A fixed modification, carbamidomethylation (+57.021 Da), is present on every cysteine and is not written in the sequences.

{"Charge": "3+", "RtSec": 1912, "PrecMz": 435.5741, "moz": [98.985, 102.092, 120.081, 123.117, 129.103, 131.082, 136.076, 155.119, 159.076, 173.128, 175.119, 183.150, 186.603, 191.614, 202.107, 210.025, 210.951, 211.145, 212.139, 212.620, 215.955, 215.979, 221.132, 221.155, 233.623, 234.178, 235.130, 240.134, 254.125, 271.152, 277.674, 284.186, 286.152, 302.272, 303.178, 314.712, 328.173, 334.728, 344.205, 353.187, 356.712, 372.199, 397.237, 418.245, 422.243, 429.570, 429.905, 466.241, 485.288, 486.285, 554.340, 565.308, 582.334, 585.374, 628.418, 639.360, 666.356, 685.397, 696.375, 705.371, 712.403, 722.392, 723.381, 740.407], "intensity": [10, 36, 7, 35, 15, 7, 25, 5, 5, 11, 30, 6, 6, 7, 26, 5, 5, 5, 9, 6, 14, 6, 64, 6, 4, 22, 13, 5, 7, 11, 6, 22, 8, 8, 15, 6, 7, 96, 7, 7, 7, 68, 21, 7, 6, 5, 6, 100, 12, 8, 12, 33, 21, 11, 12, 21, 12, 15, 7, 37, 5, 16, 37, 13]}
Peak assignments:
mz,ion
466.241,y_3
372.199,b_3
723.381,y_6
705.371,y_6-H2O
565.308,y_4
175.119,y_1
136.076,imm Y
582.334,b_5
639.360,b_6
722.392,b_7-H2O
303.178,y_2
235.130,b_4²⁺
740.407,b_7
554.340,a_5
666.356,y_5
271.152,b_2
286.152,y_2-NH3
353.187,y_6-H2O²⁺
131.082,int GT-CO
344.205,a_3
254.125,b_2-NH3
186.603,b_3²⁺
183.150,int PL-CO
429.905,prec-H2O³⁺+i
159.076,int GT
211.145,int PL
429.570,prec-H2O³⁺
233.623,y_3²⁺
Putative peptide: NRTPLGTVYQR
Estimated probability: 99%
Calculated mass: 1303.6997 Da
Precursor mass error: +0.6 ppm
Backbone bonds with an ion: 9 of 10
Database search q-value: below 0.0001
Protein's organism: Ectocarpus siliculosus
Precursor neutral mass: 1303.700 Da
Residues the ladder does not order: N1-R2

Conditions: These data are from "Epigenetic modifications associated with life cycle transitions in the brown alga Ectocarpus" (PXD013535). organism=Ectocarpus siliculosus. The sample: strain: Ec32; material: histones from isolated nuclei; extract: acid-extracted histones, SDS-PAGE gel band, protease digest. The protein sample was treated with trypsin for digestion. The peptide ions were fragmented by HCD; the mass spectrometer was Q Exactive HF-X.